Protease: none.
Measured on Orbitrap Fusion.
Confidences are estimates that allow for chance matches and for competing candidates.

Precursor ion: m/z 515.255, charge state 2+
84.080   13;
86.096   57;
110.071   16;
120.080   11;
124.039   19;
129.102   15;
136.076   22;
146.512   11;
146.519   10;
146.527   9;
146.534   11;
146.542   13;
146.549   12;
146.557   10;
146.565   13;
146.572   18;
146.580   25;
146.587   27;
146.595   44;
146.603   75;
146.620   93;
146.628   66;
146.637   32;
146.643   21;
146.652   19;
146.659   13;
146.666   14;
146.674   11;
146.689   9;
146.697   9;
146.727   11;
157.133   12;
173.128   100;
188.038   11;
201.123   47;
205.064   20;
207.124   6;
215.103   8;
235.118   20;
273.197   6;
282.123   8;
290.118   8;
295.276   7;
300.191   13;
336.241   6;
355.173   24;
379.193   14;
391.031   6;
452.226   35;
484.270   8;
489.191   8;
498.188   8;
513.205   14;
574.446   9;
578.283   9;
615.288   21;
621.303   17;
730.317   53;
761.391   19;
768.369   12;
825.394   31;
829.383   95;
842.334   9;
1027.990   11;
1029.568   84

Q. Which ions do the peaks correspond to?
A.
  173.128 a2+
  829.383 y7+
  86.096 imm(L/I)
  730.317 y6+
  201.123 b2+
  452.226 y4+
  355.173 y3+
  136.076 imm(Y)
  615.288 y5+
  110.071 imm(H)
  300.191 b3+
  578.283 b5+

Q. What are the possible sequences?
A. SLVDYPHQA
ID confidence: very strong